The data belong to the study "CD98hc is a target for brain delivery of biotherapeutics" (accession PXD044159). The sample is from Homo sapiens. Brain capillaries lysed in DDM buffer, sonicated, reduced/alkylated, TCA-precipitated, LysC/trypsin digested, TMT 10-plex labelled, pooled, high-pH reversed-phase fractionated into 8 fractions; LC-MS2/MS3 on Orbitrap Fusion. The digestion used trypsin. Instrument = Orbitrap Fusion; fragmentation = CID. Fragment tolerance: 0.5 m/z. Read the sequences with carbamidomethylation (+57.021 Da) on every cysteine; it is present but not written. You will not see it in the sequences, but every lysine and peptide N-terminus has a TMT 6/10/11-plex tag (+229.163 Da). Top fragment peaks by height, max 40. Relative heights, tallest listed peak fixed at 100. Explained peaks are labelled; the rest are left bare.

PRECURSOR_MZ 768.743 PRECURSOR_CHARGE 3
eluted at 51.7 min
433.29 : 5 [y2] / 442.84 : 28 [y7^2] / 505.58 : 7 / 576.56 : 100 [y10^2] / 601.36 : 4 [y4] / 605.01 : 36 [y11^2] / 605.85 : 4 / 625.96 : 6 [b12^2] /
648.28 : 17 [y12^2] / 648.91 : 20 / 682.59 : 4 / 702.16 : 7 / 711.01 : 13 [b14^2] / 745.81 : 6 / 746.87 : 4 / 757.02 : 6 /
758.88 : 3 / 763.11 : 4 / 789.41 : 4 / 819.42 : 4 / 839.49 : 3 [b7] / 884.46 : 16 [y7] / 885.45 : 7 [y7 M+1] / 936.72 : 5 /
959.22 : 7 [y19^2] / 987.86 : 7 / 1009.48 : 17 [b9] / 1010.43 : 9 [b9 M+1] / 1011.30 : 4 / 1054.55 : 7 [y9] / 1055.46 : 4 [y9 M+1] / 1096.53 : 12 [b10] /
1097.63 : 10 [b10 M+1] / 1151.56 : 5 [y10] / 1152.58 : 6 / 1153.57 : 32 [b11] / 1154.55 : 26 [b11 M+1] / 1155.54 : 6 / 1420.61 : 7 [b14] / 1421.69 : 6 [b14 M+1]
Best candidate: TGPP(ox)GPSGISGPP(ox)GP(ox)P(ox)GPAGK (prob. 55%) / TGPP(ox)GPSGISGPP(ox)GPP(ox)GP(ox)AGK (prob. 5%) / other (prob. 40%)
Neutral mass: 2303.207 Da